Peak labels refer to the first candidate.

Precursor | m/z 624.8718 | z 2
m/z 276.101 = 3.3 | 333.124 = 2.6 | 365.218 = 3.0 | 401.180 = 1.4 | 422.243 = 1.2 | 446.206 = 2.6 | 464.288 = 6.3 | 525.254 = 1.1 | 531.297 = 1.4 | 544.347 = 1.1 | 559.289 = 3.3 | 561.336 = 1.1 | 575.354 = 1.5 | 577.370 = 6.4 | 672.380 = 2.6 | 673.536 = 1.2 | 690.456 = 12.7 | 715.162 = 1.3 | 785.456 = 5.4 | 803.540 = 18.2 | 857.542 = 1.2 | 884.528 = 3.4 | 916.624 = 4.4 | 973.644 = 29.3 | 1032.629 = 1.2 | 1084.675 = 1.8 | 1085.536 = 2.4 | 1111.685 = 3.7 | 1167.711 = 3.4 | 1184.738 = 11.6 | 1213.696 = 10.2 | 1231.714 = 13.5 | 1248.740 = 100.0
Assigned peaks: 1248.740: parent, 973.644: y9, 803.540: y7, 690.456: y6, 577.370: y5, 464.288: y4, 785.456: b7, 916.624: y8, 884.528: b8, 559.289: b5, 276.101: b2, 365.218: y3, 672.380: b6, 446.206: b4, 333.124: b3, 1084.675: y10-NH3, 531.297: a5
Sequence: M[Oxidation]QGLLLLVFAK
Confidence: 0.99
Mods: oxidation on M1
Calculated mass: 1247.7312 Da
Explained intensity: 78%
Backbone bonds with an ion: 7 of 10
Protein: Inositol polyphosphate 5-phosphatase K (Inpp5k, Q8C5L6)
Protein's organism: Mus musculus

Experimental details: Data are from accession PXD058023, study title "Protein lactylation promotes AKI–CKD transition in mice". Derived from Mus musculus. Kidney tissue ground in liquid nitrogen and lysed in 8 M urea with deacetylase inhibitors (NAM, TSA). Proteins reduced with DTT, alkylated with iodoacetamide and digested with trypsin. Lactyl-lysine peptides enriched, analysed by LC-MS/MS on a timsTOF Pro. Recorded for this sample: material: kidney. The protease here was trypsin. The mass spectrometer used for acquisition was timsTOF Pro. Fragment m/z values are singly charged equivalents where a charge could be assigned, and as recorded otherwise.